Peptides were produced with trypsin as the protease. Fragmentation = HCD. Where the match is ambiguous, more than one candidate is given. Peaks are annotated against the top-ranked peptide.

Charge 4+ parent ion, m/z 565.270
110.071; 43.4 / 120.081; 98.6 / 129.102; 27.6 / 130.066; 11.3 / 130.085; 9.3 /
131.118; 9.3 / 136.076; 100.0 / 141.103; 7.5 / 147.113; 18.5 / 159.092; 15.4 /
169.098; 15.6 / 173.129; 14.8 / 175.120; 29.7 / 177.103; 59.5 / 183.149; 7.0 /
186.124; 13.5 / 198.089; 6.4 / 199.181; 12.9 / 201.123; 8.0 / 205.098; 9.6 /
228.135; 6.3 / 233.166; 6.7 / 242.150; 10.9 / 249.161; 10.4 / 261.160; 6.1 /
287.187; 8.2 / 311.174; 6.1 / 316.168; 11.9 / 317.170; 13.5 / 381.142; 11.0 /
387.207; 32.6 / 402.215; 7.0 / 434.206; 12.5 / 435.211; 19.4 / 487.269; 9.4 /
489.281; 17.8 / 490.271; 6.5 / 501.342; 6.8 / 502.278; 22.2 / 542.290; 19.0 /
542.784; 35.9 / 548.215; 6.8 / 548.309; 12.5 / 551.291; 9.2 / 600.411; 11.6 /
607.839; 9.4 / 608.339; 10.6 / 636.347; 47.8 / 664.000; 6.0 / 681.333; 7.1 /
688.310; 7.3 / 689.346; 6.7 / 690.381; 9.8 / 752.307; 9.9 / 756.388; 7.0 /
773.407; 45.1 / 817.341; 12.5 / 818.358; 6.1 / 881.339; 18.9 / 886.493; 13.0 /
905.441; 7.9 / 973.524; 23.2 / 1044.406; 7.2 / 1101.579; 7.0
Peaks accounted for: 175.12 [y1]; 489.28 [y4]; 636.35 [y5]; 773.41 [y6]; 387.21 [y6++]; 886.49 [y7]; 973.52 [y8]; 487.27 [y8++]; 1101.58 [y9]; 551.29 [y9++]; 607.84 [y10++]; 205.10 [b2]; 752.31 [b6]; 881.34 [b7]; 1044.41 [b8]; 756.39 [y6-NH3]; 542.29 [y9-H2O++]; 542.78 [y9-NH3++]; 688.31 [b6-CH4SO]; 177.10 [a2]; 173.13 [internal-SL-CO]; 201.12 [internal-SL]; 242.15 [internal-LQ]; 548.22 [internal-M(ox)RED]; 110.07 [H immonium]; 120.08 [F immonium]; 136.08 [Y immonium]; 608.34 [y10++ isotope]
Leading candidate: GFM(ox)REDEYLQSLHFNSLR
Conf.: almost certain, 99%
Other possibilities: none close
Backbone bonds with an ion: 11 of 17